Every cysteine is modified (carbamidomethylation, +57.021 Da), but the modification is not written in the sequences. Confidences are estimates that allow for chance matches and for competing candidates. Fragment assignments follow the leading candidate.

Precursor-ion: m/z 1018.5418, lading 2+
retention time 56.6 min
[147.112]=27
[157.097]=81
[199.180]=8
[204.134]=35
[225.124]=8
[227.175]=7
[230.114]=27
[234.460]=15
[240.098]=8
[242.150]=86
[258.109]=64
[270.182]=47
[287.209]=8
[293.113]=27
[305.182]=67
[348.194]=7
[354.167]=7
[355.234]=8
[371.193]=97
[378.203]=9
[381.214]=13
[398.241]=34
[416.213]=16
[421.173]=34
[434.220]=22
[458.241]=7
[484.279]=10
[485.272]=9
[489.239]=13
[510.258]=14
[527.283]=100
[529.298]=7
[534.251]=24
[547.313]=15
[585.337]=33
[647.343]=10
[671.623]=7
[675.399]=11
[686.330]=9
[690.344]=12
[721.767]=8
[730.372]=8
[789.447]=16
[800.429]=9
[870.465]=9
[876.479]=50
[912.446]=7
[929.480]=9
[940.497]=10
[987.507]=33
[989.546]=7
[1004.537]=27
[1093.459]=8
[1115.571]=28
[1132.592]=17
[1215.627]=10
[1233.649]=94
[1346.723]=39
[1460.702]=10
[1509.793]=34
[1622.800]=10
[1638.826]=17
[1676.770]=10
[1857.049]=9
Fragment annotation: 147.112 -> y1, 157.097 -> b1, 204.134 -> y2, 230.114 -> internal TQ, 240.098 -> internal QE-H2O, 242.150 -> internal LQ, 258.109 -> internal QE, 270.182 -> b2, 293.113 -> internal EY, 305.182 -> y3, 371.193 -> internal LQE, 378.203 -> internal YIT, 381.214 -> b3-NH3, 398.241 -> b3, 416.213 -> y4-H2O, 421.173 -> internal QEY, 434.220 -> y4, 485.272 -> internal NKLE, 510.258 -> b4-NH3, 527.283 -> b4, 529.298 -> y5-H2O, 547.313 -> y5, 675.399 -> y6, 690.344 -> b5, 789.447 -> y7, 876.479 -> y8, 940.497 -> y16 2+, 987.507 -> y9-NH3, 1004.537 -> y9, 1115.571 -> y10-NH3, 1132.592 -> y10, 1215.627 -> y11-H2O, 1233.649 -> y11, 1346.723 -> y12, 1509.793 -> y13, 1638.826 -> y14
Candidate sequences:
  [+43.0058]-ILQEYITQQSNKLETGK, secure, 99%
PTMs: carbamylation on the N-terminus; Elemental formula: C88H146N24O31; Explained intensity: 81%; Backbone bonds with an ion: 16 of 16; Protein: AP-1 complex subunit mu-2 (AP1M2, Q9Y6Q5); Position in protein: 130-146; Taxon: Homo sapiens; Observed mass: 2035.069 Da; Order taken from the database: none

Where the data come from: The specimen is from Homo sapiens. The sample: material: lung tissue; clinical group: lung squamous cell carcinoma tumor; method: label-free LC-MS/MS, Q Exactive, basic reversed-phase fractionation; fraction: bRPLC fraction 06. For digestion, trypsin was used. Tandem mass spectra were obtained by HCD.